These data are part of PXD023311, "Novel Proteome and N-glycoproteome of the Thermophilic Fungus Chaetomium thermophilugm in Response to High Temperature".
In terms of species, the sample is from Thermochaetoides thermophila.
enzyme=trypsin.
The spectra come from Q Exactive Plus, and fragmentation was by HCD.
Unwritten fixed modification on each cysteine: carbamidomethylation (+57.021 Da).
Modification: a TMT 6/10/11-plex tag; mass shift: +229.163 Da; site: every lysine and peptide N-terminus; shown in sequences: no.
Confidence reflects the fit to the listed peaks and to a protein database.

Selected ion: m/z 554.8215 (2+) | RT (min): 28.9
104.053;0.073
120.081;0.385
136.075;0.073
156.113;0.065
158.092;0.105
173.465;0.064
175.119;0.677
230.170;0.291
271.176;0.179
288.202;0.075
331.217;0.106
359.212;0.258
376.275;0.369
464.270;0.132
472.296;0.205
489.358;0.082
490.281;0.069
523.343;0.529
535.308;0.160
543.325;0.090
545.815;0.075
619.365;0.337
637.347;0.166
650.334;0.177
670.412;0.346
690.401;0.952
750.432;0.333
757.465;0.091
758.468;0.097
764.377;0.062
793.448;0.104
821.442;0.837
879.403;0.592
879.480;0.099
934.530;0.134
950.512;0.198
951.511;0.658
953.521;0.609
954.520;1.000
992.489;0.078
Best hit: EIFAMIR
Probability correct: 0.99
Chemical formula: C48[13C]4H86N11[15N]O12S | Precursor mass error: -2.6 ppm | Intensity explained: 49% | Cleavages seen: 6 of 6 | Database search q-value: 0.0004 | Protein: Vps72/YL1 C-terminal domain-containing protein (CTHT_0032670, G0S590) | Neutral mass: 1107.628 Da | Order not shown by the fragments: none
Peak assignments:
| m/z | ion |
|---|---|
| 175.119 | y1 |
| 288.202 | y2 |
| 490.281 | y4 |
| 637.347 | y5 |
| 750.432 | y6 |
| 359.212 | b1 |
| 472.296 | b2 |
| 619.365 | b3 |
| 690.401 | b4 |
| 821.442 | b5 |
| 934.530 | b6 |
| 158.092 | y1-NH3 |
| 271.176 | y2-NH3 |
| 331.217 | a1 |
| 793.448 | a5 |
| 545.815 | prec-H2O 2+ |
| 104.053 | imm. M |
| 120.081 | imm. F |
| 230.170 | whole tag |
Probable second peptide in the scan: YAADNDLFFK (3+, m/z 554.63): y1 376.275, b2 464.270, y2 523.343, b3 535.308, b4 650.334, y3 670.412, b5 764.377, b6 879.403, b7 992.489